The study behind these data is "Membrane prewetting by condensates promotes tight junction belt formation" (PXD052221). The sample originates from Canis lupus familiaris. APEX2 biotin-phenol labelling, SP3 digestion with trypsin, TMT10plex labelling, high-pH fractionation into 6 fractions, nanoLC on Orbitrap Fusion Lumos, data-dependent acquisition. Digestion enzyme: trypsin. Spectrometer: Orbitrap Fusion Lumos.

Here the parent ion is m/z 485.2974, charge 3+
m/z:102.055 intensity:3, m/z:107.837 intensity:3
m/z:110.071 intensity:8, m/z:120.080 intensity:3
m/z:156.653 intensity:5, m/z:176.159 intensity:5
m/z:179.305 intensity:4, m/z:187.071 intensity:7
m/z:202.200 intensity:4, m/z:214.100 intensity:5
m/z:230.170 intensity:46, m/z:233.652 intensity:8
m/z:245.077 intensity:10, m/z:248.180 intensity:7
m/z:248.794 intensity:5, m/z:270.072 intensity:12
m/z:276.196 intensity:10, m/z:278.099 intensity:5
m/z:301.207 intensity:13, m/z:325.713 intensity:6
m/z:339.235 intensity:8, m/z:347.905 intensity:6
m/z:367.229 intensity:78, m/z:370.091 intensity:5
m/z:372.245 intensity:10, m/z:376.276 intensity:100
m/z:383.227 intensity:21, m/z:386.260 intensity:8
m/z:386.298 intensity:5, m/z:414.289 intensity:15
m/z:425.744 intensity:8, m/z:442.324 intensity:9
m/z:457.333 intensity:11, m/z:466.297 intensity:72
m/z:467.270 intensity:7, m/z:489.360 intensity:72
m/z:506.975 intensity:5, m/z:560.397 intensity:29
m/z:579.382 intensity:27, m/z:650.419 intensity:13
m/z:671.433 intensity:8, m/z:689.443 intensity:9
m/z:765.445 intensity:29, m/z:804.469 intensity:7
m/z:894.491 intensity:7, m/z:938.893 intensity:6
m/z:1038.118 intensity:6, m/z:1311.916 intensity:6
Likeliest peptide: [TMT6plex]-HVLADEALK[TMT6plex] 99%
Modified residues: a TMT 6/10/11-plex tag on the N-terminus and a TMT 6/10/11-plex tag on K9
Molecular formula: C60[13C]8H114N14[15N]2O18
Explained intensity: 75%
Cleavages seen: 8 of 8
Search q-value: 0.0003
Neutral mass: 1452.870 Da
Order taken from the database: none
Interpreted peaks: imm. E (102.055); imm. H (110.071); internal AD (187.071); cleaved tag (230.170); b2++ (233.652); internal DE (245.077); b4++ (325.713); a1 (339.235); b1 (367.229); y1 (376.276); b5++ (383.227); b2 (466.297); y2 (489.360); y3 (560.397); b3 (579.382); b4 (650.419); y4-H2O (671.433); y4 (689.443); b5 (765.445); y5 (804.469); b6 (894.491)